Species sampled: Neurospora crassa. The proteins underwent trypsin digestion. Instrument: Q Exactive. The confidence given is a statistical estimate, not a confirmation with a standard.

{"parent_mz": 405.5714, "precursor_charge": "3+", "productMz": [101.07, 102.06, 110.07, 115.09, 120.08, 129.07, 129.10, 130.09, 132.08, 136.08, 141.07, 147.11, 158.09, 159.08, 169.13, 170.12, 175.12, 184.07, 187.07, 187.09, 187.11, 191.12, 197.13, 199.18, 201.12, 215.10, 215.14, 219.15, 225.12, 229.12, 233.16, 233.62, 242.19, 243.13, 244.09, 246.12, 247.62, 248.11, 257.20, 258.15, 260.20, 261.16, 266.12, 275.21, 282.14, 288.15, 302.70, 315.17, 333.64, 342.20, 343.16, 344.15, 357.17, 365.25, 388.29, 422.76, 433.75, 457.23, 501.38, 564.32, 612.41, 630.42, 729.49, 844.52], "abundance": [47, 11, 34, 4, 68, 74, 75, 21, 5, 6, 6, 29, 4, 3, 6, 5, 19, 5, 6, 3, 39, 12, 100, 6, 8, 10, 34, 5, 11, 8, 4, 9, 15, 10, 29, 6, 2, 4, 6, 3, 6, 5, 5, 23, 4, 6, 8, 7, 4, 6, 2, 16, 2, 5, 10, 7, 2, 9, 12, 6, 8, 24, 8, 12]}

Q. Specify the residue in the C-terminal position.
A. Lysine (K)

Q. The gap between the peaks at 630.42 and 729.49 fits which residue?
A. Measured gap 99.07 versus residue mass 99.07: a match to valine (V).

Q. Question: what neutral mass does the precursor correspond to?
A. A neutral mass of 1213.692 Da follows from (m/z − 1.00728) × 3.

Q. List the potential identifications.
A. EIGADVELLKK
Confidence in the match: near certain, 99%
Lower-ranked matches: none found

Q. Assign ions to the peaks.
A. 147.11 = y1 | 275.21 = y2 | 388.29 = y3 | 501.38 = y4 | 630.42 = y5 | 729.49 = y6 | 365.25 = y6²⁺ | 844.52 = y7 | 422.76 = y7²⁺ | 243.13 = b2 | 129.10 = y1-H2O | 130.09 = y1-NH3 | 257.20 = y2-H2O | 612.41 = y5-H2O | 225.12 = b2-H2O | 282.14 = b3-H2O | 102.06 = a1 | 215.14 = a2 | 244.09 = internal GAD | 342.20 = internal VEL | 343.16 = internal GADV | 344.15 = internal DVE | 457.23 = internal DVEL